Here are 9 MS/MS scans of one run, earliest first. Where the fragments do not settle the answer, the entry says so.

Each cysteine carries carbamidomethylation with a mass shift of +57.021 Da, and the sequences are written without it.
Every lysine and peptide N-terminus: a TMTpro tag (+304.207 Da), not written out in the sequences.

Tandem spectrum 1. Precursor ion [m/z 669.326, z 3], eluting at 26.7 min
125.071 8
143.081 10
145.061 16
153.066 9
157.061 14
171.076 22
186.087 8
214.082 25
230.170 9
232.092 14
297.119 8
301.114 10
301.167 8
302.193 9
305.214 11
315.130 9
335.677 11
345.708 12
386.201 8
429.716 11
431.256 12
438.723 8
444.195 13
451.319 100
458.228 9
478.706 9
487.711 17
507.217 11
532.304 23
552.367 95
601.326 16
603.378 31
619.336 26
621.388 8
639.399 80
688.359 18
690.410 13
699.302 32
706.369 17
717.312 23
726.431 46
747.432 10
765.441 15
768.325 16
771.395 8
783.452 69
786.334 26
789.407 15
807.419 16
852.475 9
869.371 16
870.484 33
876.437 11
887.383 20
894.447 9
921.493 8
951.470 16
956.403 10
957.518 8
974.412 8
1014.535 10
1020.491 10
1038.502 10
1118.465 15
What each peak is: y(1)+ 451.32, y(2)+ 552.37, y(3)+ 639.40, y(4)+ 726.43, y(5)+ 783.45, y(6)+ 870.48, y(7)+ 957.52, y(8)+ 1014.54, b(4)+ 717.31, y(3)-H2O+ 621.39, y(5)-H2O+ 765.44, y(6)-H2O+ 852.48, b(2)-H3PO4+ 431.26, b(3)-H3PO4+ 532.30, b(4)-H3PO4+ 619.34, b(4)-H2O+ 699.30, b(5)-H3PO4+ 706.37, b(5)-H2O+ 786.33, b(6)-H3PO4+ 807.42, b(6)-H2O+ 887.38, b(7)-H3PO4+ 894.45, b(7)-H2O+ 974.41, b(8)-H3PO4+ 951.47, b(9)-H3PO4+ 1038.50, b(9)-H2O+ 1118.47, int(SG) 145.06, int(SGS-H2O) 214.08, int(SGS) 232.09, intact tag 305.21
Leading candidate: GS(ph)TSSTSGSSGSSTK (good, 95%)
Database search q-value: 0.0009

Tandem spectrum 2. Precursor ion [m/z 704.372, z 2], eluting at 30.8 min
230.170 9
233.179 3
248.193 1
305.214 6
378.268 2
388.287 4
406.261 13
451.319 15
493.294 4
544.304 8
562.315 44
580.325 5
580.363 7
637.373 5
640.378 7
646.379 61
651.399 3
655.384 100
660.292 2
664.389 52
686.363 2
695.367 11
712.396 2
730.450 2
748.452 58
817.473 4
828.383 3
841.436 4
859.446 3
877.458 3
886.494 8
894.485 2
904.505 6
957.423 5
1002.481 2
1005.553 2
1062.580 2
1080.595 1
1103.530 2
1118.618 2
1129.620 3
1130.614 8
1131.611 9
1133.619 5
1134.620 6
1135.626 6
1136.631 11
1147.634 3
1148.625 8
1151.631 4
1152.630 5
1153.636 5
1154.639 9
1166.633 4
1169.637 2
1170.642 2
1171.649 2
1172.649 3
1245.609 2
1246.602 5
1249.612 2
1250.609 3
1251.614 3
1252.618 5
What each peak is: y(1)+ 451.32, y(2)+ 580.36, y(3)+ 651.40, y(4)+ 748.45, y(6)+ 1002.48, b(1)+ 406.26, b(2)+ 493.29, b(3)+ 660.29, b(5)+ 828.38, b(6)+ 957.42, y(5)-H3PO4+ 817.47, y(6)-H3PO4+ 904.51, b(3)-H3PO4+ 562.32, b(6)-H3PO4+ 859.45, a(1)+ 378.27, prec-H3PO4++ 655.38, prec-H2O++ 695.37, intact tag 305.21
Leading candidate: TSS(ph)PAEK (firm, 99%)

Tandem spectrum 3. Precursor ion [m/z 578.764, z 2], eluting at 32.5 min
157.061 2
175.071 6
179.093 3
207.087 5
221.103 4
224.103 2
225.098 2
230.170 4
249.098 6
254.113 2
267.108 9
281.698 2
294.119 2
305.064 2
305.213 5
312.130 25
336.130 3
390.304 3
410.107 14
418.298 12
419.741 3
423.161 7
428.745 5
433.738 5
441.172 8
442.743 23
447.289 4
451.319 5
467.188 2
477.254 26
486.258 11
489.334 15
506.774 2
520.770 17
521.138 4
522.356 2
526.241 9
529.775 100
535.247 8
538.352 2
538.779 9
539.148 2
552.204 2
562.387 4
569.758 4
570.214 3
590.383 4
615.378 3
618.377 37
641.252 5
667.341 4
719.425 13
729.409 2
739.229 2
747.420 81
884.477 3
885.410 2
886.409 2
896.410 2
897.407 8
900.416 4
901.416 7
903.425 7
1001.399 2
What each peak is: y(3)+ 410.11, y(4)+ 539.15, y(6)+ 739.23, b(1)+ 418.30, b(2)+ 489.33, b(3)+ 618.38, b(4)+ 747.42, b(5)+ 884.48, b(5)++ 442.74, b(6)++ 526.24, y(2)-H3PO4+ 175.07, y(3)-H3PO4+ 312.13, y(4)-H3PO4+ 441.17, y(4)-H2O+ 521.14, y(5)-H3PO4+ 570.21, y(6)-H3PO4+ 641.25, b(4)-H2O+ 729.41, b(5)-H2O++ 433.74, b(6)-H3PO4++ 477.25, a(1)+ 390.30, a(3)+ 590.38, a(4)+ 719.43, prec-H3PO4++ 529.78, prec-H2O++ 569.76, int(EH-H2O) 249.10, int(EH) 267.11, int(HS(ph)) 305.06, int(AEEH) 467.19, intact tag 305.21
Leading candidate: LAEEHS(ph)S (fair, 75%); else LAEEHSS(ph) (speculative, 25%)
The fragments leave the site open.

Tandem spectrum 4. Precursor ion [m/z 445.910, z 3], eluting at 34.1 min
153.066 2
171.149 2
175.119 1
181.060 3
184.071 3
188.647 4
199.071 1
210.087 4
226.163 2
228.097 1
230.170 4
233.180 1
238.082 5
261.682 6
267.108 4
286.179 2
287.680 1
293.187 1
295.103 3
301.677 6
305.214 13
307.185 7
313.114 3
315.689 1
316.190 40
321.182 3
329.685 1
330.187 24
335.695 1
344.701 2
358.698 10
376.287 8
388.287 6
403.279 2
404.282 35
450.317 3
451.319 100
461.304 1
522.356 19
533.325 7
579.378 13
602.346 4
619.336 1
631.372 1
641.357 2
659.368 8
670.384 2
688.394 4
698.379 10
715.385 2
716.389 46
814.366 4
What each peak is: y(1)+ 451.32, y(1)++ 226.16, y(2)+ 522.36, y(2)++ 261.68, y(3)+ 579.38, b(1)+ 404.28, b(2)+ 533.33, b(5)+ 814.37, b(3)-H3PO4+ 602.35, b(4)-H3PO4+ 659.37, b(5)-H3PO4+ 716.39, a(1)+ 376.29, intact tag 305.21
Leading candidate: VES(ph)GGAK (firm, 99%)
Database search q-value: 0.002

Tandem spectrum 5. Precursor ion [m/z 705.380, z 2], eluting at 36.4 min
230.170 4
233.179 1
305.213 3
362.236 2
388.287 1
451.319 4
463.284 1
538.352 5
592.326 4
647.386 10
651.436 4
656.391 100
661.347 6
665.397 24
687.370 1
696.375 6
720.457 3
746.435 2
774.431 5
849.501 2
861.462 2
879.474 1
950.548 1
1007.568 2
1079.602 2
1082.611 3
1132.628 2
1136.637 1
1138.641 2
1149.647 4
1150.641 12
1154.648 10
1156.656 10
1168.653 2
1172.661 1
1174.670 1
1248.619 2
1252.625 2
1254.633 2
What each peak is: y(1)+ 451.32, y(2)+ 538.35, y(3)+ 651.44, b(1)+ 362.24, b(2)+ 463.28, b(3)+ 592.33, y(4)-H3PO4+ 720.46, y(5)-H3PO4+ 849.50, y(6)-H3PO4+ 950.55, b(4)-H3PO4+ 661.35, b(5)-H3PO4+ 774.43, b(6)-H3PO4+ 861.46, prec-H3PO4++ 656.39, prec-H2O++ 696.38, intact tag 305.21
Leading candidate: GTES(ph)ISK (firm, 98%)

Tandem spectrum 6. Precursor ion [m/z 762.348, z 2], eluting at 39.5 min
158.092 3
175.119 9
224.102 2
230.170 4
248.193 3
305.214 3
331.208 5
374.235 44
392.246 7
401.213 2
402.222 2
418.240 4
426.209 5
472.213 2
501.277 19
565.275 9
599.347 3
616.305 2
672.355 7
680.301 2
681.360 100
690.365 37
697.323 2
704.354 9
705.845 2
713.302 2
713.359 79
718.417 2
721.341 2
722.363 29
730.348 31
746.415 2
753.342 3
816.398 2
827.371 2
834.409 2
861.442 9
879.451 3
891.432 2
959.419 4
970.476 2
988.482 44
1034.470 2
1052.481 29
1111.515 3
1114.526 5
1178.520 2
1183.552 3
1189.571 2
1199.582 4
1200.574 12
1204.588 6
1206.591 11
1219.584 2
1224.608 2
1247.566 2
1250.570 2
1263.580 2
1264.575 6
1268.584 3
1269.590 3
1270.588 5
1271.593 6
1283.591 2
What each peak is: y(1)+ 175.12, y(3)+ 331.21, y(4)+ 418.24, y(5)+ 565.28, y(6)+ 680.30, y(7)+ 827.37, y(10)+ 1052.48, b(1)+ 472.21, b(4)+ 697.32, b(6)+ 959.42, y(1)-NH3+ 158.09, y(4)-NH3+ 401.21, y(5)-CH4SO+ 501.28, y(6)-CH4SO+ 616.31, y(8)-CH4SO+ 834.41, y(9)-CH4SO+ 891.43, y(10)-CH4SO+ 988.48, y(10)-H2O+ 1034.47, b(4)-H3PO4+ 599.35, b(5)-H3PO4+ 746.42, b(6)-H3PO4+ 861.44, prec-H3PO4++ 713.36, prec-CH4SO++ 730.35, prec-H2O++ 753.34, intact tag 305.21
Leading candidate: S(ph)PGAFDM(ox)SGVR (firm, 99%)
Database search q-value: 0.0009

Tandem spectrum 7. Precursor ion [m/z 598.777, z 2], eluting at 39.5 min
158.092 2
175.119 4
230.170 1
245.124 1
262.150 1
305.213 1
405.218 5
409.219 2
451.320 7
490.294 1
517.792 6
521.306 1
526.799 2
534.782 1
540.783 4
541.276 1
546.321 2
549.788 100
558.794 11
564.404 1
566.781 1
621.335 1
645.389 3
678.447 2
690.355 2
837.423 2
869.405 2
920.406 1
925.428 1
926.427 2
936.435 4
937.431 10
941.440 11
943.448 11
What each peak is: y(1)+ 175.12, y(2)+ 262.15, y(3)+ 409.22, b(3)+ 490.29, b(4)+ 621.34, y(1)-NH3+ 158.09, y(2)-NH3+ 245.12, b(5)-H3PO4+ 690.36, b(6)-H3PO4+ 837.42, prec-H3PO4++ 549.79, intact tag 305.21
Leading candidate: GAGMS(ph)FSR (firm, 99%)
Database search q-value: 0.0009

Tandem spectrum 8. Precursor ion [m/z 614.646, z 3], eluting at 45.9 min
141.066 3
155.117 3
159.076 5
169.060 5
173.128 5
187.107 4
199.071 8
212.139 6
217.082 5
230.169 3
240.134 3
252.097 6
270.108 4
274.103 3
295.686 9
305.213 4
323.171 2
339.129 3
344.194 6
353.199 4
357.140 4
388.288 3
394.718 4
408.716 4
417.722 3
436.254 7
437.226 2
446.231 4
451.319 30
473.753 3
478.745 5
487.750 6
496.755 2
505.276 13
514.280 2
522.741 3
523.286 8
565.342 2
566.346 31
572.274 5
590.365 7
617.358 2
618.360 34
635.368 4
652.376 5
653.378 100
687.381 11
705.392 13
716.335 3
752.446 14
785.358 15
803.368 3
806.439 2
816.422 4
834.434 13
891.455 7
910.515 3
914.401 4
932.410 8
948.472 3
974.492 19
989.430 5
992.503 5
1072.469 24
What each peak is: y(1)+ 451.32, y(2)+ 566.35, y(3)+ 653.38, y(4)+ 752.45, y(6)+ 910.52, b(1)+ 436.25, b(3)+ 716.34, b(4)+ 803.37, b(5)+ 932.41, b(6)+ 989.43, y(3)-H2O+ 635.37, b(2)-H3PO4+ 505.28, b(3)-H3PO4+ 618.36, b(4)-H3PO4+ 705.39, b(4)-H2O+ 785.36, b(5)-H3PO4+ 834.43, b(5)-H2O+ 914.40, b(6)-H3PO4+ 891.46, b(7)-H3PO4+ 992.50, b(7)-H2O+ 1072.47, int(GT-H2O) 141.07, int(GT) 159.08, int(VS) 187.11, int(SE-H2O) 199.07, int(SE) 217.08, int(SEG) 274.10, intact tag 305.21
Leading candidate: MS(ph)ISEGTVSDK (firm, 98%)
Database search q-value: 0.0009

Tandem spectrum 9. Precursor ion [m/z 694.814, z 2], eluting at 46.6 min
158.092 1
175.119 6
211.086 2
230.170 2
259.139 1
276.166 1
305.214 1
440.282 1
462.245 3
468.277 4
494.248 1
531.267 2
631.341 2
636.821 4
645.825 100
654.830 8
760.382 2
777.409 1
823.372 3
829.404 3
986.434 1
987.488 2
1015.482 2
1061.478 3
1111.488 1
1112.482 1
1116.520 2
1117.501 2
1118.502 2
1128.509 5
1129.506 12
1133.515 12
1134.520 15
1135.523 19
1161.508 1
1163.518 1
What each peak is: y(1)+ 175.12, y(2)+ 276.17, y(3)+ 462.25, b(1)+ 468.28, b(2)+ 631.34, b(3)+ 760.38, y(1)-NH3+ 158.09, y(2)-NH3+ 259.14, y(4)-H3PO4+ 531.27, y(6)-H3PO4+ 823.37, b(4)-H3PO4+ 829.40, b(5)-H3PO4+ 1015.48, a(1)+ 440.28, prec-H3PO4++ 645.83, intact tag 305.21
Leading candidate: YYES(ph)WTR (firm, 98%)

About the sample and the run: The sample was obtained from Homo sapiens. The sample: run type: fraction series; extract: Fe-NTA phosphopeptide enrichment; fraction: 16. Protease used: trypsin. Precursors were fragmented using HCD; instrument: Orbitrap Ascend.